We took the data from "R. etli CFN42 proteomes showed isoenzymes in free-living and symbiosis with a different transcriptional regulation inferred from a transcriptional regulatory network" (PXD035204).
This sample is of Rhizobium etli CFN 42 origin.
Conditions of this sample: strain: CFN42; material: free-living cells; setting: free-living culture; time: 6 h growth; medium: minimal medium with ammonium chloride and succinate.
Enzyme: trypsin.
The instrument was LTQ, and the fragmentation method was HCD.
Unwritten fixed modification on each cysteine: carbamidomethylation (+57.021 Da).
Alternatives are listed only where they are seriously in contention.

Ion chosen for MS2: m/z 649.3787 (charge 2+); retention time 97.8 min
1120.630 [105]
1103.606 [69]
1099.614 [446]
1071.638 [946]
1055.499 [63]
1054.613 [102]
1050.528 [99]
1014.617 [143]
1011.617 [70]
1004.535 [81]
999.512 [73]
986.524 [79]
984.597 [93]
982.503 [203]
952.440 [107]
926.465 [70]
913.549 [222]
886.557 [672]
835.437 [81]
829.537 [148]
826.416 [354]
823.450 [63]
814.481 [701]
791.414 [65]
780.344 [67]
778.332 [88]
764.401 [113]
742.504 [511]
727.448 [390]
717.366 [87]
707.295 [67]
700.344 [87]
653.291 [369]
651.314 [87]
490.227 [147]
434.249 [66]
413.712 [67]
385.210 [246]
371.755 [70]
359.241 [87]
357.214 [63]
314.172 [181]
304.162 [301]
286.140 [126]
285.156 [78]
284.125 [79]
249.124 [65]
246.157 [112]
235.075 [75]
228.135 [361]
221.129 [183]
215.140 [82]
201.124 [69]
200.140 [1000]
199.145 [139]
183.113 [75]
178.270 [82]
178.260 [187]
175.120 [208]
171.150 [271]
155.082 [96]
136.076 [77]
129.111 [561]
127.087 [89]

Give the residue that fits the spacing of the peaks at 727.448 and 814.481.
Here the gap is 87.033, a match for serine (S) with its residue mass of 87.032.

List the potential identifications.
VVDAVSPAVVSVR
How sure: 99%

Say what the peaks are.
  171.150 a2
  175.120 y1
  199.145 b2
  286.140 internal-VDA
  314.172 b3
  357.214 a4
  385.210 b4
  727.448 y7
  814.481 y8
  913.549 y9
  1099.614 y11